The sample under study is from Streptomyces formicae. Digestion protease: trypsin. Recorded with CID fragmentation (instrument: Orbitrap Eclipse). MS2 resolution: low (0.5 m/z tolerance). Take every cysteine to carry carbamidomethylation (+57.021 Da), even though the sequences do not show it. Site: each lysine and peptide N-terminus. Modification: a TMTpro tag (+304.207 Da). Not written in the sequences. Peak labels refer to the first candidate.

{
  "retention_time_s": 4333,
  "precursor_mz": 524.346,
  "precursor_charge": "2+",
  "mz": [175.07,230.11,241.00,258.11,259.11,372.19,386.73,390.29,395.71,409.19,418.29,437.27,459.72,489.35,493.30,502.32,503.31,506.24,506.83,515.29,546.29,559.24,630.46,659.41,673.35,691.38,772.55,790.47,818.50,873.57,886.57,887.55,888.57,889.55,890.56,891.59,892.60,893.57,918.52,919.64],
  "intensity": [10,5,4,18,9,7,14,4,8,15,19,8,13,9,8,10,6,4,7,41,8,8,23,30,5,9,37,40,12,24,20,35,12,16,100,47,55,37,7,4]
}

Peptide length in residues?
A total of 7 residues.

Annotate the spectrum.
175.07 [y1], 258.11 [y2-H2O], 372.19 [y3-NH3], 390.29 [a1], 418.29 [b1], 489.35 [b2], 502.32 [y4], 515.29 [prec-H2O^2], 546.29 [b3], 559.24 [y5], 630.46 [y6], 659.41 [b4], 772.55 [b5], 873.57 [b6]

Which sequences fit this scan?
  LAGILTR - 0.98

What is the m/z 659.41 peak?
Assignment for m/z 659.41: b4, i.e. the first 4 residues (LAGI), charge 1+.

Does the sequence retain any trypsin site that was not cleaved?
No, none.